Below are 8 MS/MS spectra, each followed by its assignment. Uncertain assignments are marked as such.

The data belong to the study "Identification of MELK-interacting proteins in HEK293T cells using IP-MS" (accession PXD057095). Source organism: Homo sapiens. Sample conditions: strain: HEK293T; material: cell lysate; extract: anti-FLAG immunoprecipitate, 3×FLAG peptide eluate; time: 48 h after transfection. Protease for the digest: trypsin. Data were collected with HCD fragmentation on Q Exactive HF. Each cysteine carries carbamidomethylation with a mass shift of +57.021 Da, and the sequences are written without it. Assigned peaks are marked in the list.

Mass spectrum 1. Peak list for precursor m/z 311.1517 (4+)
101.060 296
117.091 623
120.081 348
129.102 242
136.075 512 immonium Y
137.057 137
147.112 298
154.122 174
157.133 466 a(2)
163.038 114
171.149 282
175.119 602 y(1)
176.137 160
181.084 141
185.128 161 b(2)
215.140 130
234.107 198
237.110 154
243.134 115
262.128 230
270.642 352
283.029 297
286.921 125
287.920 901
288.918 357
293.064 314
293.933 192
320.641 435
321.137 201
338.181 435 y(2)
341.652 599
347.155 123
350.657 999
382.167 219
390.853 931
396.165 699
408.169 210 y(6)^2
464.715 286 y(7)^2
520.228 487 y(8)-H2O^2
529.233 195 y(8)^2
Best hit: ALELDPNLYR plus a calcium ion in place of two protons (+37.947 Da), site not determined
Assignment confidence: 90%
Neutral mass: 1240.578 Da

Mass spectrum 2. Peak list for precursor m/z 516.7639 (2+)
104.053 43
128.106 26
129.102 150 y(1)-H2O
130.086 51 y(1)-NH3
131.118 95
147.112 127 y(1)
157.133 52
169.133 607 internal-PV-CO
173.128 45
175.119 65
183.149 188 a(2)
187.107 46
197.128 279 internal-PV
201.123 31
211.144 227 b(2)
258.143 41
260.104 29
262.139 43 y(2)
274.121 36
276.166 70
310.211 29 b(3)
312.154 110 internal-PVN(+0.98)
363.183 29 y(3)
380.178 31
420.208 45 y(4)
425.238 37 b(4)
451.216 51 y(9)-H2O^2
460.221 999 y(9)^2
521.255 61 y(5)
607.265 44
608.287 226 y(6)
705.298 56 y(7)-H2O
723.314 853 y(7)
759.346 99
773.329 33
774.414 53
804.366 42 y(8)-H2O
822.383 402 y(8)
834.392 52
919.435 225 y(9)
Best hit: IPVN(+0.98)STGTDK
Assignment confidence: 99%
Precursor mass error: -0.2 ppm
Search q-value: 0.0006
Neutral mass: 1031.513 Da
Order not fixed by the main ion series: none

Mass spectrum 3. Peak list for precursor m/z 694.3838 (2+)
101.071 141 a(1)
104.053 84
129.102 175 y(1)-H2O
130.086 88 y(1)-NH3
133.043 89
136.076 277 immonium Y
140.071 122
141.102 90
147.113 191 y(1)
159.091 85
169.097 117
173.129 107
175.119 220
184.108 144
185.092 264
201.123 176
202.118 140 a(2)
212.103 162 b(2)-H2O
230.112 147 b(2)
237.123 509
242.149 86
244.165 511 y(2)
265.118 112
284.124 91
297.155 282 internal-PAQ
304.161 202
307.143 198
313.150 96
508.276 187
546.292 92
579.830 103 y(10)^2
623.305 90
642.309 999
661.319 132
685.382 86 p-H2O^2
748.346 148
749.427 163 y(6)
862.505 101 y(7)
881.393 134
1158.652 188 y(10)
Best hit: QTPAQLYTLQPK
Assignment confidence: 85%
Precursor mass error: +1.7 ppm
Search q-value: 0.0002
Neutral mass: 1386.753 Da
Order not fixed by the main ion series: Q1-T2, P3-Q5, Y7-Q10

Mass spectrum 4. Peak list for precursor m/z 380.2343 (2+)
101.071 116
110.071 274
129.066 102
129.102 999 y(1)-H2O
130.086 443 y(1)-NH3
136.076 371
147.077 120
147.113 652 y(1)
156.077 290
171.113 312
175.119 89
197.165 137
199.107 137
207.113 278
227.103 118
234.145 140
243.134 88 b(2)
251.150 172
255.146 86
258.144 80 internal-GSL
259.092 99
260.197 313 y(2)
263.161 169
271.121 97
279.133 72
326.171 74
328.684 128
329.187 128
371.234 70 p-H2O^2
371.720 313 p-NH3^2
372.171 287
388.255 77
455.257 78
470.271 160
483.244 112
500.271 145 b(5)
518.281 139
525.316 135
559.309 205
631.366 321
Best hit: LEGSLLK
Assignment confidence: 50%
Not ruled out: TPTISLK (10%)
Neutral mass: 758.454 Da

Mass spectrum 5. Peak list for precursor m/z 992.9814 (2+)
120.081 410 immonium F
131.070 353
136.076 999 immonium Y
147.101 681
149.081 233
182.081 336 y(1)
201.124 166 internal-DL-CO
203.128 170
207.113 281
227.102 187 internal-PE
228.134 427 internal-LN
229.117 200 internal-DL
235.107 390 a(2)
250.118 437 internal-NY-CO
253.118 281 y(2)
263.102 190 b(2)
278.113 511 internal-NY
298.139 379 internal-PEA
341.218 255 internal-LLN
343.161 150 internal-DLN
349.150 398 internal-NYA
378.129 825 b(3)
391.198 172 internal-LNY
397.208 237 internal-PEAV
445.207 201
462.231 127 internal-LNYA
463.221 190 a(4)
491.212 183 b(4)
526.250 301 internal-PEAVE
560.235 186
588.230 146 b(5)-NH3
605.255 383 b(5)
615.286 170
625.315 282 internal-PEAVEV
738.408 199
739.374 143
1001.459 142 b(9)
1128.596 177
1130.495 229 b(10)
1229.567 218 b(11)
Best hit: FDDLNPEAVEVLLNYAY
Assignment confidence: 99%
Precursor mass error: +0.8 ppm
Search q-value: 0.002
Neutral mass: 1983.948 Da
Order not fixed by the main ion series: F1-D2, P6-V9, L12-Y15

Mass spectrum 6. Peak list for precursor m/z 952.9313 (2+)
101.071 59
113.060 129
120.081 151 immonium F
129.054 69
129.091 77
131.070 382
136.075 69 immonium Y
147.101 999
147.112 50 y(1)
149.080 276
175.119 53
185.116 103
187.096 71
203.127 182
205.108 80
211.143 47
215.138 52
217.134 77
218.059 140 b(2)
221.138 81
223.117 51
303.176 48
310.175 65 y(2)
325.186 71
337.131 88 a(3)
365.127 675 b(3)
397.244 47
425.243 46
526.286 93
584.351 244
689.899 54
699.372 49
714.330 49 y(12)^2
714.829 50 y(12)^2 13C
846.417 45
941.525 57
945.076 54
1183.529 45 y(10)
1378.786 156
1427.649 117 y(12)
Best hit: CGFLPFDDDNVMALYK
Assignment confidence: 90%
Precursor mass error: -0.2 ppm
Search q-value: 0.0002
Neutral mass: 1903.848 Da
Order not fixed by the main ion series: C1-G2, P5-F6, D7-L14

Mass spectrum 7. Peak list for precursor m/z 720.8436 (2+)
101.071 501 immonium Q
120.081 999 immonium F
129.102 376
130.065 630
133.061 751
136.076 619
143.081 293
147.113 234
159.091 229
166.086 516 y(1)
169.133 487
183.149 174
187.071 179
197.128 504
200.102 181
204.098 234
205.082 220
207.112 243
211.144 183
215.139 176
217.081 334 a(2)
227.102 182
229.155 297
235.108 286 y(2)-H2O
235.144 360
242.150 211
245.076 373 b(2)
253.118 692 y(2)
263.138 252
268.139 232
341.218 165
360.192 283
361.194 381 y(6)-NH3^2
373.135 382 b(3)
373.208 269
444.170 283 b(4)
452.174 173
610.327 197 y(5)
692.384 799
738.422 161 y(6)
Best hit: DEQAQMKPIFSF
Assignment confidence: 99%
Precursor mass error: -2.0 ppm
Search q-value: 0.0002
Neutral mass: 1439.673 Da
Order not fixed by the main ion series: D1-E2, Q5-M6, P8-F10

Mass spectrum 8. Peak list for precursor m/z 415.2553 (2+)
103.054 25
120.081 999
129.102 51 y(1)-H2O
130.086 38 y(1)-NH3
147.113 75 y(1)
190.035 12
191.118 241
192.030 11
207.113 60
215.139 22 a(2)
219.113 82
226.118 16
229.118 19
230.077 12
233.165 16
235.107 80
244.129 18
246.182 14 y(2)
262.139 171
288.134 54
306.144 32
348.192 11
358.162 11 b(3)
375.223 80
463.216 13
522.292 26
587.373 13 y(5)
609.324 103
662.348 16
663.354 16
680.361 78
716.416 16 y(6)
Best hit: LEDLIVK
Assignment confidence: 65%
Not ruled out: EVLLEVK (10%); LN(+0.98)ELLVK (5%)
Neutral mass: 828.496 Da